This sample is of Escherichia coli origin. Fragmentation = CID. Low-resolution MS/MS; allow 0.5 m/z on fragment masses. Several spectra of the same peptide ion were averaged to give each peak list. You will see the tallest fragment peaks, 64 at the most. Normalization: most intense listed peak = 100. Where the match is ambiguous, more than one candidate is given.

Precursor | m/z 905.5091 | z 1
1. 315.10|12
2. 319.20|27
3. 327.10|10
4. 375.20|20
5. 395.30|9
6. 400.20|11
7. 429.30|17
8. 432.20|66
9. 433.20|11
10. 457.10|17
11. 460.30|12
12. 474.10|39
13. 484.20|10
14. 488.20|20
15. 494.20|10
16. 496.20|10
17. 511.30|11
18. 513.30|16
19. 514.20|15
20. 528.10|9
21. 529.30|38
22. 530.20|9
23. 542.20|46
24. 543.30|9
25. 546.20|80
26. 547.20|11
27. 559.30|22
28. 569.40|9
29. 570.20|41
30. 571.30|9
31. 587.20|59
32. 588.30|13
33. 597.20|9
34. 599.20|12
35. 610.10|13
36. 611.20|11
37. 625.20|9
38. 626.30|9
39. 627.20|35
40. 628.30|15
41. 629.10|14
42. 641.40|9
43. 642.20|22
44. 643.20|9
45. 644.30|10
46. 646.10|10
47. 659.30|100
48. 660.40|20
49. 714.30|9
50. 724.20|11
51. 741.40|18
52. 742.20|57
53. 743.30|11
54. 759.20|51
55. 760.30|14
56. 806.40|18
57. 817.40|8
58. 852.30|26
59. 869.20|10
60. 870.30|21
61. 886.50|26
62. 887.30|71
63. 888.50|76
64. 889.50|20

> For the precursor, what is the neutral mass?
904.502 Da = 1 × (m/z − 1.00728).

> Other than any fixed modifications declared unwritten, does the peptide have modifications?
No modifications to list.

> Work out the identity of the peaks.
659.30 = y6, 546.20 = y5, 887.30 = parent-H2O, 432.20 = y4, 587.20 = b5, 759.20 = b7, 474.10 = b4, 559.30 = a5, 660.40 = y6 isotope, 806.40 = y7, 741.40 = b7-H2O, 760.30 = b7 isotope, 588.30 = b5 isotope, 547.20 = y5 isotope, 433.20 = y4 isotope, 644.30 = b6

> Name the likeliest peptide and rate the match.
VFLNIGDK
Reliability: confident

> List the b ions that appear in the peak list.
b4, b5, b6 and b7.

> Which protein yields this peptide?
Pyruvate kinase II (pykA, P21599), residues 86 to 93.

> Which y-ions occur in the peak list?
y4, y5, y6 and y7.

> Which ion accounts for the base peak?
The m/z 659.30 peak is y6, meaning the last 6 residues (LNIGDK), charge 1+.